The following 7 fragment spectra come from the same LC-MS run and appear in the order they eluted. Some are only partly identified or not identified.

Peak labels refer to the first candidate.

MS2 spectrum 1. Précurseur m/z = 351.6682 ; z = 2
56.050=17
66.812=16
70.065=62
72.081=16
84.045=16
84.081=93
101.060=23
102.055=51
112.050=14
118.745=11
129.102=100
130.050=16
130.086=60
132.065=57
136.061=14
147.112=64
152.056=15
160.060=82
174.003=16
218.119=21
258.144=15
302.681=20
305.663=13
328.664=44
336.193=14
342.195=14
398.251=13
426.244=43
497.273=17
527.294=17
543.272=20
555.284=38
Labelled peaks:
ion	m/z
y_6-H2O	555.284
a_1	102.055
immonium P	70.065
immonium E-H2O	84.045
Candidates:
1. EESPAGI	45%
Observed mass: 701.322 Da

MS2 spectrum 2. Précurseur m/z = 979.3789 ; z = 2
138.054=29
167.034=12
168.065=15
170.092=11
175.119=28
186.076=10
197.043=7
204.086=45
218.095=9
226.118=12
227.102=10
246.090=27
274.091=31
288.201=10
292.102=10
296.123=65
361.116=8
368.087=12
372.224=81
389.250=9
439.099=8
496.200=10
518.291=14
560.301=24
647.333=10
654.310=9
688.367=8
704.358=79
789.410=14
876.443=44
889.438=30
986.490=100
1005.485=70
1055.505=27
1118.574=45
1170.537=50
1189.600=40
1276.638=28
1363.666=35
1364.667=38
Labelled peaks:
ion	m/z
y_1 +R	175.119
y_2 +L	288.201
y_3 +T	389.250
y_4 +E	518.291
y_5 +E	647.333
y_6 +G	704.358
y_8 +GQ	889.438
y_9 +P	986.490
b_2 +NM	246.090
b_3 +D	361.116
y_3-NH3	372.224
y_10-H3PO4	1055.505
y_11-H3PO4	1170.537
a_2	218.095
Candidates:
1. NMDGGSQDS[Phospho]PGQGEETLR	99%
Mods: phosphorylation on S9; Bond coverage: 10 of 17; Observed mass: 1956.743 Da

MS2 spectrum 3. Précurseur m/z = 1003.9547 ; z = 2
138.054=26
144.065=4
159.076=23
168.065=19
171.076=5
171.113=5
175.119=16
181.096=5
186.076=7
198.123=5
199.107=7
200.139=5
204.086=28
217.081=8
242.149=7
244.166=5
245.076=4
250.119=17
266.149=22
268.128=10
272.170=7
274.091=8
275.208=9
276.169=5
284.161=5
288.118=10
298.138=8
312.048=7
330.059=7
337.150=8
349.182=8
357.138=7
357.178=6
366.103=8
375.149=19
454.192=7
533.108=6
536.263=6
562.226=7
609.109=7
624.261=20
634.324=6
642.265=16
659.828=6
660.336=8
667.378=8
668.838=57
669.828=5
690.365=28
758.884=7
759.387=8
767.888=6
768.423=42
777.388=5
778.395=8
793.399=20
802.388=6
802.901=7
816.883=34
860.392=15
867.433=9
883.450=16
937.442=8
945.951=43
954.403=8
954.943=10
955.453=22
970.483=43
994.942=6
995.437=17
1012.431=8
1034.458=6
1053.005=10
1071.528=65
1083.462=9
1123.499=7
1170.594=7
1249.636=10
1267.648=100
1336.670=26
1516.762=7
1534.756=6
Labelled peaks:
ion	m/z
y_2 +KK	275.208
y_6	667.378
y_7 +T	768.423
y_8 +D	883.450
y_9 +S	970.483
y_10 +T	1071.528
y_10²⁺	536.263
y_11 +V	1170.594
y_12 +P	1267.648
y_12²⁺	634.324
y_15²⁺ +PTS[Phospho]	816.883
y_16²⁺ +S	860.392
b_2 +SA	159.076
b_3 +E	288.118
b_4 +S	375.149
y_12-H2O	1249.636
y_13-H3PO4	1336.670
y_13-H3PO4²⁺	668.838
y_15-H3PO4	1534.756
y_15-H3PO4²⁺	767.888
b_4-H2O	357.138
b_5-H2O	454.192
b_7-H3PO4	642.265
precursor-H2O²⁺	994.942
precursor-NH3²⁺	995.437
PT-CO internal	171.113
PT-H2O internal	181.096
PT internal	199.107
ES internal	217.081
FK internal	276.169
PTS[Phospho] internal	366.103
PTS[Phospho]PV internal	562.226
Candidates:
1. SAESPTS[Phospho]PVTSDTGSTFKK	99%
Mods: phosphorylation on S7; Bond coverage: 11 of 18; Observed mass: 2005.895 Da

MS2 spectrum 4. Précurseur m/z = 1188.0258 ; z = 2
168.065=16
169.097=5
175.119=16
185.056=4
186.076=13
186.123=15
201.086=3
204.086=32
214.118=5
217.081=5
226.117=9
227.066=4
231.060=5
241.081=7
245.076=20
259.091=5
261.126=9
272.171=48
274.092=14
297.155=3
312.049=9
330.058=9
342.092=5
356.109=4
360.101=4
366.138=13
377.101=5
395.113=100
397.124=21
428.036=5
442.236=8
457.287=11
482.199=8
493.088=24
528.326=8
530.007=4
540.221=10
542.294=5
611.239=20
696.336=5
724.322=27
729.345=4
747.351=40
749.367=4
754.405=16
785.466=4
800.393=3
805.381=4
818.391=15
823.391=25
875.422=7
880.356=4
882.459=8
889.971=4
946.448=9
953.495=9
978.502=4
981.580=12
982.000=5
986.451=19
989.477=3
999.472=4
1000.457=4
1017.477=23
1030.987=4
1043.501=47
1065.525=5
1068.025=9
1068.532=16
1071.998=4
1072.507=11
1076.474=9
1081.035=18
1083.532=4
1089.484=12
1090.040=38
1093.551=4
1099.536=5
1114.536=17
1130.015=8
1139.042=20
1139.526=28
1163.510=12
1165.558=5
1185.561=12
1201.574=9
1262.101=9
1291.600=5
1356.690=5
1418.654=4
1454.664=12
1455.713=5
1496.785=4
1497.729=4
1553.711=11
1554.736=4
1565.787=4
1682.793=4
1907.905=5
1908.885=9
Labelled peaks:
ion	m/z
y_1 +R	175.119
y_2 +P	272.171
y_4 +TS[Phospho]	540.221
b_2 +TD	217.081
b_5 +HGA	482.199
b_6 +E	611.239
b_7 +I	724.322
b_8 +V	823.391
b_9 +Y	986.451
b_10 +K	1114.536
b_11 +S	1201.574
b_14 +PVV	1496.785
y_4-H3PO4	442.236
y_8-H3PO4	880.356
y_10-H3PO4	1076.474
y_11-H3PO4	1163.510
y_12-H3PO4	1291.600
y_13-H3PO4	1454.664
y_14-H3PO4	1553.711
y_19-H3PO4²⁺	1030.987
b_8-H2O	805.381
b_15-H3PO4	1565.787
precursor-H3PO4²⁺	1139.042
Candidates:
1. TDHGAEIVYKSPVVS[Phospho]GDTS[Phospho]PR	95%
Mods: phosphorylation on S15 and phosphorylation on S19; Bond coverage: 12 of 20; Observed mass: 2374.037 Da

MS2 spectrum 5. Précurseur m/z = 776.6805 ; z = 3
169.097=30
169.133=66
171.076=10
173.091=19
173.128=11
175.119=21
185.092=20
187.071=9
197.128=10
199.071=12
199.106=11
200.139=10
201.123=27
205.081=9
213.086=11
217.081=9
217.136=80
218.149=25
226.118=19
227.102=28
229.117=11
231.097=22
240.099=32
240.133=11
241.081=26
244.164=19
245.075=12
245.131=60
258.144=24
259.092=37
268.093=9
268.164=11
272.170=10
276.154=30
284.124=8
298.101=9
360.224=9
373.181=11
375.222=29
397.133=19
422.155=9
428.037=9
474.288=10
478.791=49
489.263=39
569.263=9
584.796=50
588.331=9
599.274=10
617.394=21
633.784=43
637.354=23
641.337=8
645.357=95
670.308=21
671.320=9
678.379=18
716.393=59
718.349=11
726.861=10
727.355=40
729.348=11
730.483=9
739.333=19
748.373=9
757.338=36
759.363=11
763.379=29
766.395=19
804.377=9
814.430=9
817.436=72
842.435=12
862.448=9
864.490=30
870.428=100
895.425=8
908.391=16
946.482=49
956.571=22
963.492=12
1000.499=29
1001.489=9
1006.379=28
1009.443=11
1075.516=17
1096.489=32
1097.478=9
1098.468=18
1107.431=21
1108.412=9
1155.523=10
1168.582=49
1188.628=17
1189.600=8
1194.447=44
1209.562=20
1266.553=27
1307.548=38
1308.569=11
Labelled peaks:
ion	m/z
y_3 +NVK	360.224
y_4 +E	489.263
y_4²⁺	245.131
y_5 +V	588.331
y_6 +G	645.357
y_7 +A	716.393
y_8 +T	817.436
y_9 +E	946.482
y_10 +E	1075.516
b_2 +SE	217.081
b_3 +R	373.181
b_5 +PE	599.274
b_6 +A	670.308
b_7 +S	757.338
b_8 +L	870.428
b_2-H2O	199.071
b_7-H2O	739.333
b_10-NH3	1107.431
b_11-H3PO4	1155.523
a_7	729.348
a_8	842.435
Candidates:
1. SERPEASLS[Phospho]SEEETAGVENVK	70%
2. SERPEASLSS[Phospho]EEETAGVENVK	30%
The fragments leave the site open.
Observed mass: 2327.020 Da

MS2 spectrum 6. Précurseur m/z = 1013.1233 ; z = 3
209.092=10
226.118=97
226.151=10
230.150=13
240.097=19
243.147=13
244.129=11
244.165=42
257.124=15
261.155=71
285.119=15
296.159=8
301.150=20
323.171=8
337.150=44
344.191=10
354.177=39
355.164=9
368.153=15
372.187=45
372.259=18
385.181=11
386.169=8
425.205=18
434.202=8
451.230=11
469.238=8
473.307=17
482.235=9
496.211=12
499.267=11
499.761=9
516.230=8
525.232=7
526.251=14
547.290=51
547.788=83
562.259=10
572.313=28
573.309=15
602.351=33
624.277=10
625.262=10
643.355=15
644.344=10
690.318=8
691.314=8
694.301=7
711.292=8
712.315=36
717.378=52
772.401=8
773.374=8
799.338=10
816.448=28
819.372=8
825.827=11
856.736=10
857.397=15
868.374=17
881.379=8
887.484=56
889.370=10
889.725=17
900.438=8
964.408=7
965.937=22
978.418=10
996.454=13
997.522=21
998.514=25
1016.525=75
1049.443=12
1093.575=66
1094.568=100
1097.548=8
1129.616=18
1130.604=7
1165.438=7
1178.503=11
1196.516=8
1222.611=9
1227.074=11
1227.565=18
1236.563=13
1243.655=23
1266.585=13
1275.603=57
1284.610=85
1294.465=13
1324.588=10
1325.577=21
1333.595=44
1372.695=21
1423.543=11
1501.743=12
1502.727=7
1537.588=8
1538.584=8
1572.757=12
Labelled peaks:
ion	m/z
y_2 +PK	244.165
y_3 +K	372.259
y_4 +T	473.307
y_5 +E	602.351
y_6 +D	717.378
y_7 +V	816.448
y_8 +A	887.484
y_9 +E	1016.525
y_10 +I	1129.616
y_11 +N	1243.655
y_12 +E	1372.695
y_13 +E	1501.743
y_14 +A	1572.757
y_24²⁺	1333.595
b_3 +ATA	244.129
b_4 +Q	372.187
b_5 +P	469.238
y_9-H2O	998.514
y_9-H2O²⁺	499.761
y_24-H3PO4²⁺	1284.610
y_24-H2O²⁺	1324.588
b_3-H2O	226.118
b_4-H2O	354.177
b_4-NH3	355.164
b_5-H2O	451.230
a_4	344.191
PPT internal	296.159
TAQ internal	301.150
QPP internal	323.171
PPTE internal	425.205
PPTET internal	526.251
Candidates:
1. ATAQPPTETGESS[Phospho]QAEENIEAVDETKPK	30%
2. ATAQPPTETGES[Phospho]SQAEENIEAVDETKPK	25%
3. ATAQPPT[Phospho]ETGESSQAEENIEAVDETKPK	20%
4. ATAQPPTET[Phospho]GESSQAEENIEAVDETKPK	20%
The fragments leave the site open.
Observed mass: 3036.348 Da

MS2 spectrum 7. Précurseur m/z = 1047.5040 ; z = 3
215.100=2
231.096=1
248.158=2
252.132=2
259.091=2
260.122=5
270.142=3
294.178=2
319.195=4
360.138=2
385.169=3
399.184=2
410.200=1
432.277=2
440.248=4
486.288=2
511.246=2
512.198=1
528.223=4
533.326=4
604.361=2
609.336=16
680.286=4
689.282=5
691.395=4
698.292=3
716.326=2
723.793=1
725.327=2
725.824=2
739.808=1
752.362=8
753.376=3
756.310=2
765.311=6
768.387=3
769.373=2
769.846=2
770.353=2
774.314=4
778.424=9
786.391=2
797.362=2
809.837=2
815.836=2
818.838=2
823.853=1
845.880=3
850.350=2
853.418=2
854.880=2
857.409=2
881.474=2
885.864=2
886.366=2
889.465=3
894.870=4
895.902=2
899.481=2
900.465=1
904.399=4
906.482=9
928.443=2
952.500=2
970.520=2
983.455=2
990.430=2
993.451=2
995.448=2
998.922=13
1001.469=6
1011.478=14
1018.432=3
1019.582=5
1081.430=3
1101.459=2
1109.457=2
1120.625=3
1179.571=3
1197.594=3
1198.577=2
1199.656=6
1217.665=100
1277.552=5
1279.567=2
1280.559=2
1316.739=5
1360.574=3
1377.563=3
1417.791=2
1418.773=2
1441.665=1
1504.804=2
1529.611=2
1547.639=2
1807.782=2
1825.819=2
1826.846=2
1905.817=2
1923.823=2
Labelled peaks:
ion	m/z
y_2 +TK	248.158
y_3 +A	319.195
y_4 +L	432.277
y_5 +T	533.326
y_6 +A	604.361
y_7 +S	691.395
y_8 +S	778.424
y_9 +Q	906.482
y_11 +TI	1120.625
y_12 +P	1217.665
y_12²⁺	609.336
y_13 +V	1316.739
y_14 +T	1417.791
y_15 +S	1504.804
b_3 +SAT	260.122
b_9	857.409
b_10 +A	928.443
b_11 +T[Phospho]	1109.457
b_13 +PA	1277.552
b_16²⁺ +TEE	818.838
b_19 +STV	1923.823
y_9-NH3	889.465
y_12-H2O	1199.656
b_5-H2O	410.200
b_6-H2O	511.246
b_11-H3PO4	1011.478
b_13-H3PO4	1179.571
b_14-H2O	1360.574
b_16-H3PO4²⁺	769.846
b_16-H2O²⁺	809.837
b_19-H2O	1905.817
TE internal	231.096
ATP-H2O internal	252.132
EE internal	259.091
ATP internal	270.142
TEE internal	360.138
PATD internal	385.169
PATE internal	399.184
PTIQ internal	440.248
PATEE internal	528.223
b_16-H3PO4²⁺ iso1	770.353
Candidates:
1. SATPATDGRAT[Phospho]PATEESTVPTIQSSATLATK	98%
Mods: phosphorylation on T11; Bond coverage: 18 of 30; Observed mass: 3139.490 Da

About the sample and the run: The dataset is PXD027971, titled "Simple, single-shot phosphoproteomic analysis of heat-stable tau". Species listed for the study: Macaca mulatta and Rattus norvegicus. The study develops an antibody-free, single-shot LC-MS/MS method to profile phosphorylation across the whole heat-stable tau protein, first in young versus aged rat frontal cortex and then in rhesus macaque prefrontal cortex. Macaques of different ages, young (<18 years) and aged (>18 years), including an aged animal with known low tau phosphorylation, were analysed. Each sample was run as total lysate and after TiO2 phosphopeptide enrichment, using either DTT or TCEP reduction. Sample conditions: material: dorsolateral prefrontal cortex; time: 15.5 years of age; age group: young; extract: heat-stable fraction, TiO2 phosphopeptide enrichment. Cleavage enzyme: trypsin. Instrument = Q Exactive.